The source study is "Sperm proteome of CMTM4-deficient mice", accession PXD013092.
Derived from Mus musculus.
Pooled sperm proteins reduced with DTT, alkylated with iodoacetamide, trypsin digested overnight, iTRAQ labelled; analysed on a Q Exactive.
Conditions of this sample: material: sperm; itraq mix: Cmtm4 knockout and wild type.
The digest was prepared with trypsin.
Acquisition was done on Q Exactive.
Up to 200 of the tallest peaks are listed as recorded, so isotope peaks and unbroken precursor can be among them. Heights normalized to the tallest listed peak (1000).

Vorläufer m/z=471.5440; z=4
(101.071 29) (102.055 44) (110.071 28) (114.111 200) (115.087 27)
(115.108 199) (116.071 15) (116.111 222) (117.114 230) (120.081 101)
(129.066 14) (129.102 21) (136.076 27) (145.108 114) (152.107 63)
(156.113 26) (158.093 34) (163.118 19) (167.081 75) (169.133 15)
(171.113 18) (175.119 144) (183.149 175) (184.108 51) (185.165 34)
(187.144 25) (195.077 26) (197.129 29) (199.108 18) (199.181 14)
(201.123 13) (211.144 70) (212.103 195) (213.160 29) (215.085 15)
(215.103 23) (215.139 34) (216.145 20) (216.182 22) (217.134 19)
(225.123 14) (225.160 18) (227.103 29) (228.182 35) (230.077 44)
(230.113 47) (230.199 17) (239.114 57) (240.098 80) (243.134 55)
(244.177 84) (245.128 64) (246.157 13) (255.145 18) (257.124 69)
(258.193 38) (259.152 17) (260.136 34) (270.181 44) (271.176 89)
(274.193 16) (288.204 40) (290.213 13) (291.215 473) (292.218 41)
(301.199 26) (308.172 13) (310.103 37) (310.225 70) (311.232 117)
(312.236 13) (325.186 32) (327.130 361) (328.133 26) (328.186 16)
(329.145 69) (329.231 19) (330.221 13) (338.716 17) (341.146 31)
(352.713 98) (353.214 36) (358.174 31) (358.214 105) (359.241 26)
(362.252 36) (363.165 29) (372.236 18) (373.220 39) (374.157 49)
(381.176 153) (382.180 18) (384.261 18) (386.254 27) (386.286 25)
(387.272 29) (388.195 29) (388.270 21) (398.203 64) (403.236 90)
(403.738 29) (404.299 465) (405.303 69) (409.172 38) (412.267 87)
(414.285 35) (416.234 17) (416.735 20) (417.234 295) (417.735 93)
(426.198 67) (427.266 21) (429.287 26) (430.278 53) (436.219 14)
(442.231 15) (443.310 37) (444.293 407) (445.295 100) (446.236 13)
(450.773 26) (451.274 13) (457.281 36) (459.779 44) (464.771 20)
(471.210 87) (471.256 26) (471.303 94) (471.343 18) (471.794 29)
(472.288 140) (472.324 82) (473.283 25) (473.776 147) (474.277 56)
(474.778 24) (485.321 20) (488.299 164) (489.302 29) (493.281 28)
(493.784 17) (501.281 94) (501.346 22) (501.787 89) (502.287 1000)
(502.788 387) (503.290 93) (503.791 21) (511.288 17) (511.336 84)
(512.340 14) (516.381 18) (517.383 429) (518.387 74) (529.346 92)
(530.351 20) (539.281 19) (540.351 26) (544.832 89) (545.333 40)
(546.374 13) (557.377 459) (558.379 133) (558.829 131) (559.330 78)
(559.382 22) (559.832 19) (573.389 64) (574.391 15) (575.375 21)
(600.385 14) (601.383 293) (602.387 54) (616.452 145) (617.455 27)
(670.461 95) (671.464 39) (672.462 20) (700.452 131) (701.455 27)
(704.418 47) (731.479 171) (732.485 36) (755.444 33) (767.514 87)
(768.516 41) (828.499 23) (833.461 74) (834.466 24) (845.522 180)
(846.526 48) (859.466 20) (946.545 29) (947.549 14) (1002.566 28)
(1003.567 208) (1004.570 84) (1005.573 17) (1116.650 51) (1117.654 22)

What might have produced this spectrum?
[iTRAQ4plex]-SK[iTRAQ4plex]AEELGLPILGVLR (confidence 99%)

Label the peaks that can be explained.
175.119: y1 +R
288.204: y2 +L
387.272: y3 +V
444.293: y4 +G
557.377: y5 +L
670.461: y6 +I
767.514: y7 +P
384.261: y7++
575.375: b3 +[iTRAQ4plex]-SK[iTRAQ4plex]A
704.418: b4 +E
352.713: b4++
833.461: b5 +E
417.234: b5++
946.545: b6 +L
473.776: b6++
1003.567: b7 +G
502.287: b7++
1116.650: b8 +L
558.829: b8++
158.093: y1-NH3
271.176: y2-NH3
427.266: y4-NH3
540.351: y5-NH3
464.771: b6-H2O++
493.281: b7-H2O++
270.181: int(LGV)
473.283: int(K[iTRAQ4plex]AE)
102.055: immonium E
145.108: cleaved tag
114.111: tag reporter
115.108: tag reporter
116.111: tag reporter
117.114: tag reporter
353.214: b4++ isotope
417.735: b5++ isotope
445.295: y4 isotope
474.277: b6++ isotope
474.778: b6++ 2nd isotope
493.784: b7-H2O++ isotope
502.788: b7++ isotope
503.290: b7++ 2nd isotope
503.791: b7++ 3rd isotope
558.379: y5 isotope
559.330: b8++ isotope
559.382: y5 2nd isotope
559.832: b8++ 2nd isotope
671.464: y6 isotope
672.462: y6 2nd isotope
768.516: y7 isotope
834.466: b5 isotope
947.549: b6 isotope
1004.570: b7 isotope
1005.573: b7 2nd isotope
1117.654: b8 isotope

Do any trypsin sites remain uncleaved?
The peptide has 1, after K2.

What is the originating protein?
3-ketoacyl-CoA thiolase A, peroxisomal (Acaa1a, Q921H8), residues 291 to 305 (not unique: other genes encoding it, 1).